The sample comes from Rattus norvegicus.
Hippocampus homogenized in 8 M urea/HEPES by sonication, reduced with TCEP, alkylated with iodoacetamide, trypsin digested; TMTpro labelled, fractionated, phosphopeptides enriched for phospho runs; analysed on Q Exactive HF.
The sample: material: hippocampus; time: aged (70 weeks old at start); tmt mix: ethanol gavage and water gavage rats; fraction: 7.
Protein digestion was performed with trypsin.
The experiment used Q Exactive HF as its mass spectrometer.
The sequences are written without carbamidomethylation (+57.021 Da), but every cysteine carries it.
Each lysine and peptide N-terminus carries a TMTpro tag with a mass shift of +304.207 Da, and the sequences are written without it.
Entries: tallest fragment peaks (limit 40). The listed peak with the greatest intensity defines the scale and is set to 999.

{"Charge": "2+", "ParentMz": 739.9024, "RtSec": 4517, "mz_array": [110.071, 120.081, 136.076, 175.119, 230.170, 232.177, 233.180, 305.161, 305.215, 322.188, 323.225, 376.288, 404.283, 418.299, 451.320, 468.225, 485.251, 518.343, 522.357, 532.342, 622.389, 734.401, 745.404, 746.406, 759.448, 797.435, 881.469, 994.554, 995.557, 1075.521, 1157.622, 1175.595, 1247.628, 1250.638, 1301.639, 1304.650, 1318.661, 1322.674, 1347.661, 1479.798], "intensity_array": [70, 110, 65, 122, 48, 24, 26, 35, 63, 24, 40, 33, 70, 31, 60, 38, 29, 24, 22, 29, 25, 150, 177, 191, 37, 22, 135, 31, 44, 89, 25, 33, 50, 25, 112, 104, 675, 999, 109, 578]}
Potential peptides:
1) VQSDFIYFR | very high, 99%
Mods: only the fixed ones | Formula: C64[13C]7H104N14[15N]2O18 | Monoisotopic mass: 1477.7890 Da | Precursor mass error: +0.8 ppm | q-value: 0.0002 | Protein match: DENN domain-containing protein 11 (Dennd11, Q0PGW2) | Location: 118-126 | Organism: Rattus norvegicus | Observed mass: 1477.790 Da | Residues the ladder does not order: S3-D4
Ion assignments: imm. F 120.081; imm. Y 136.076; y1 175.119; y2-NH3 305.161; whole tag 305.215; y2 322.188; a1 376.288; b1 404.283; y3-NH3 468.225; y3 485.251; b2 532.342; b4 734.401; y5 745.404; b5 881.469; b6 994.554; y8 1075.521; b7 1157.622